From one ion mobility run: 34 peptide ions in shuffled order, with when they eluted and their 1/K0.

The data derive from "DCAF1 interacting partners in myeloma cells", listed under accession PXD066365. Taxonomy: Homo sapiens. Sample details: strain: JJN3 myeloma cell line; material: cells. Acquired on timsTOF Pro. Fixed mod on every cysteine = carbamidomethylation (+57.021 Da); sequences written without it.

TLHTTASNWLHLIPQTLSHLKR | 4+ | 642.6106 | 92.8 min | 0.891
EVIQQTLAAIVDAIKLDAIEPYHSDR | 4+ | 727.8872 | 115.2 min | 0.957
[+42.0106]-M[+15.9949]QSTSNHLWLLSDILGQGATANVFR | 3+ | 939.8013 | 114.0 min | 1.052
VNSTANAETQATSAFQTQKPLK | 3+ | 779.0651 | 59.4 min | 0.982
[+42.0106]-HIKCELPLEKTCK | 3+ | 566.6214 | 63.8 min | 0.851
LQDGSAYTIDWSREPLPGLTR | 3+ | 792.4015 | 93.7 min | 0.934
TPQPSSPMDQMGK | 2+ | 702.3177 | 47.9 min | 0.922
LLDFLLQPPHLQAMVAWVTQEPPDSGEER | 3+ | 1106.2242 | 114.7 min | 1.095
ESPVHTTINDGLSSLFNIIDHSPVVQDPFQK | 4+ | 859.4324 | 113.3 min | 0.995
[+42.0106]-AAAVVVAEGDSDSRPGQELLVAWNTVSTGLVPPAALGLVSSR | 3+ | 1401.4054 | 118.8 min | 1.312
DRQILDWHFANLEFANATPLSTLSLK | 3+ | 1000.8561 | 108.9 min | 1.063
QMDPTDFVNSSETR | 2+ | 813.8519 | 68.4 min | 0.998
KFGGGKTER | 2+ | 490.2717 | 46.0 min | 0.820
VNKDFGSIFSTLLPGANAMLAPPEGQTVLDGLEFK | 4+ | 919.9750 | 115.3 min | 1.070
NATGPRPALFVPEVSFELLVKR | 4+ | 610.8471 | 101.1 min | 0.903
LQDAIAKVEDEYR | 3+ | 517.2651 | 64.1 min | 0.799
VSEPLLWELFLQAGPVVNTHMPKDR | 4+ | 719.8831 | 110.0 min | 0.941
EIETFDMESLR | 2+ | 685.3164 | 82.4 min | 0.936
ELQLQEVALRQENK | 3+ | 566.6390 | 62.5 min | 0.837
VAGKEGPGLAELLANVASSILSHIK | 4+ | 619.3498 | 118.7 min | 0.905
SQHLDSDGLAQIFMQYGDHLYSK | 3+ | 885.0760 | 100.4 min | 1.067
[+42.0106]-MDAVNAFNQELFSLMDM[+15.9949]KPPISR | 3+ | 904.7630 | 118.4 min | 1.073
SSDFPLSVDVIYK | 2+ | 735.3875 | 95.0 min | 0.987
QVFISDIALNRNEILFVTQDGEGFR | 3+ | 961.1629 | 105.2 min | 1.039
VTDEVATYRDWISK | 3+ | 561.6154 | 73.2 min | 0.805
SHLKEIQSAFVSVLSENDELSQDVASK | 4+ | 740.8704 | 97.1 min | 0.867
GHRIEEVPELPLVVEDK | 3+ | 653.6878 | 77.1 min | 0.854
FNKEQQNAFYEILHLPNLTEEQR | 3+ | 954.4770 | 99.6 min | 1.037
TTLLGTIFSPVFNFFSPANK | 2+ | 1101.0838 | 118.9 min | 1.194
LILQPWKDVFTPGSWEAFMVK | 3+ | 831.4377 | 112.2 min | 0.951
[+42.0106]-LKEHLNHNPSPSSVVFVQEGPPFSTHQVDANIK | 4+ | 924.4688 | 91.5 min | 0.982
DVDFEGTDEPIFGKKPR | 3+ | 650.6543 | 68.9 min | 0.859
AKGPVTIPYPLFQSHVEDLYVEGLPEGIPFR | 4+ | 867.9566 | 108.1 min | 1.074
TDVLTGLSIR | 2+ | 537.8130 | 76.9 min | 0.854